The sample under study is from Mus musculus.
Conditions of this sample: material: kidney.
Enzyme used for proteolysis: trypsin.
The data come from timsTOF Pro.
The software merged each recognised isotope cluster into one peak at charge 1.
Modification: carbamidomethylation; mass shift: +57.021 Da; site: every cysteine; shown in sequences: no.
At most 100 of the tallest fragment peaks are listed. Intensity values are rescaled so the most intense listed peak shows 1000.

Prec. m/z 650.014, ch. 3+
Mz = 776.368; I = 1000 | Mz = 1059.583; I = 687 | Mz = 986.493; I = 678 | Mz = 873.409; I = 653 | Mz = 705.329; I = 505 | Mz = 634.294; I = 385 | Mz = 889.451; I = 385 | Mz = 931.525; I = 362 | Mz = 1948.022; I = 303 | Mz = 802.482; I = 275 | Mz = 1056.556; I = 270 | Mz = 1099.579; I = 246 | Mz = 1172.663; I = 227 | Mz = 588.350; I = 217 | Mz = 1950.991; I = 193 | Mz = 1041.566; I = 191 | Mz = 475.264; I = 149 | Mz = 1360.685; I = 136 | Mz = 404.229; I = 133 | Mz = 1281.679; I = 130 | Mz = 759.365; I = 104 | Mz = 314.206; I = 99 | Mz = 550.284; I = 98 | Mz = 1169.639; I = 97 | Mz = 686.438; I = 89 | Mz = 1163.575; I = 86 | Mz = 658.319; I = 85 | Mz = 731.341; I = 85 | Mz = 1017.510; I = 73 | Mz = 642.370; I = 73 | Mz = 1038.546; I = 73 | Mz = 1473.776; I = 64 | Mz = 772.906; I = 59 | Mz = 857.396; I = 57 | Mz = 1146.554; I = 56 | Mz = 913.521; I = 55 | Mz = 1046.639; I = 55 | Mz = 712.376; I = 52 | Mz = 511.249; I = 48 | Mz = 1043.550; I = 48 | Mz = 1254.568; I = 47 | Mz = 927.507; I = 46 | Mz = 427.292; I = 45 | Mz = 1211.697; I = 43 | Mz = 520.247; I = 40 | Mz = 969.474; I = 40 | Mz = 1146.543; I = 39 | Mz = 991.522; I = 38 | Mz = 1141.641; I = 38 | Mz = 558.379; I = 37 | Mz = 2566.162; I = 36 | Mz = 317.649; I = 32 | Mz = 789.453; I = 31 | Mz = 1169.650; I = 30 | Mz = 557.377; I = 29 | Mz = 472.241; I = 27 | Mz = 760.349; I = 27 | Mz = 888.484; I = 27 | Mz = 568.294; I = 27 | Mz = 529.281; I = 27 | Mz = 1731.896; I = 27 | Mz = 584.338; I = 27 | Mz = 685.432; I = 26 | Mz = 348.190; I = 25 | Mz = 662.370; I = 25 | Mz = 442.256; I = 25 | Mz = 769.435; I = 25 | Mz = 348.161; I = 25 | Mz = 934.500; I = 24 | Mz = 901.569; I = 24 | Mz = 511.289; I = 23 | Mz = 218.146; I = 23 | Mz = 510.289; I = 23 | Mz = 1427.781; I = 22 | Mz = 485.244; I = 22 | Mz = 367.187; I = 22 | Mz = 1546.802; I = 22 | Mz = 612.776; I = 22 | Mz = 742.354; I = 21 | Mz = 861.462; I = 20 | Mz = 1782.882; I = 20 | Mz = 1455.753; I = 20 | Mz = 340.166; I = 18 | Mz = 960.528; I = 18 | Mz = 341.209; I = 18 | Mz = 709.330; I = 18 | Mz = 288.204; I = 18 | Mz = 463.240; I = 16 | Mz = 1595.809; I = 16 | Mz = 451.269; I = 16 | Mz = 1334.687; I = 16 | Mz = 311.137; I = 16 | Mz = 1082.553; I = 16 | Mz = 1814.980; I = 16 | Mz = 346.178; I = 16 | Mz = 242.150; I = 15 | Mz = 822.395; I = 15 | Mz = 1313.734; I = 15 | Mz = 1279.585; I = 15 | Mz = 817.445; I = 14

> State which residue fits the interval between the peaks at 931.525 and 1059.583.
The difference is 128.058, which corresponds to glutamine (Q), residue mass 128.059.

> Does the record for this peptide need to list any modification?
Yes - hydroxyisobutyrylation on K12.

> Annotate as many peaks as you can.
404.229: y3, 475.264: y4, 588.350: y5, 802.482: y6, 931.525: y7, 1059.583: y8, 1172.663: y9, 520.247: b5, 634.294: b6, 317.649: b6²⁺, 705.329: b7, 776.368: b8, 889.451: b9, 1017.510: b10, 1146.554: b11, 1360.685: b12, 1473.776: b13, 772.906: b14²⁺, 913.521: y7-H2O, 1041.566: y8-H2O, 1455.753: b13-H2O, 861.462: a9, 1948.022: precursor, 242.150: IQ internal, 472.241: QEK(hib) internal

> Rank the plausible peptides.
HVEPGNAAIQEK(hib)LAWAK
Match confidence: high, 90%
Lower-ranked matches: none close

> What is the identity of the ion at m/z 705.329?
That peak, m/z 705.329, is b7: the first 7 residues (HVEPGNA), charge 1+.